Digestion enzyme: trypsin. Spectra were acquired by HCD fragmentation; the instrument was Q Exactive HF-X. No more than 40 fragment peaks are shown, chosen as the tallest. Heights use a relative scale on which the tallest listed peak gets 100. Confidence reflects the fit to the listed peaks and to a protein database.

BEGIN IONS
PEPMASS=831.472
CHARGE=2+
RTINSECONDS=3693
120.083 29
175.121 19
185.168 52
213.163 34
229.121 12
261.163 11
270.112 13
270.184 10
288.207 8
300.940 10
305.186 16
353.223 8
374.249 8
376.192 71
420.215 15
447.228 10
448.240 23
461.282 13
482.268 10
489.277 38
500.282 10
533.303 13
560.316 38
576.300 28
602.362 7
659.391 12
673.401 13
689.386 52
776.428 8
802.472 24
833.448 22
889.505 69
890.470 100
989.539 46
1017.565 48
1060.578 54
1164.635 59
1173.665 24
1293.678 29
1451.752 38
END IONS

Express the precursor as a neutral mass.
Take the m/z, subtract 1.00728, multiply what remains by 2, and you get 1660.929 Da.

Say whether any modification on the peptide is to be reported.
None to report.

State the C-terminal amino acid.
Lysine, symbol K.

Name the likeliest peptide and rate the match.
IDFLLAVGGGSVIDGTK (confident, 99%)

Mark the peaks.
890.470 y10 | 376.192 b3 | 1060.578 y12 | 989.539 y11 | 489.277 b4 | 120.083 F immonium | 1173.665 y13 | 833.448 y9 | 305.186 y3 | 420.215 y4 | 533.303 y5 | 461.282 a4 | 673.401 b6 | 229.121 b2 | 261.163 int(FL) | 374.249 int(FLL) | 776.428 y8 | 602.362 b5
Probably mixed in: VLGTEFQSILQC(+57.02)IR, 2+, precursor 832.46. Ions: 175.121 y1 | 213.163 b2 | 270.184 b3 | 288.207 y2 | 448.240 y3 | 500.282 b5 | 576.300 y4 | 689.386 y5 | 802.472 y6 | 889.505 y7 | 1017.565 y8 | 1164.635 y9 | 1293.678 y10 | 1451.752 y12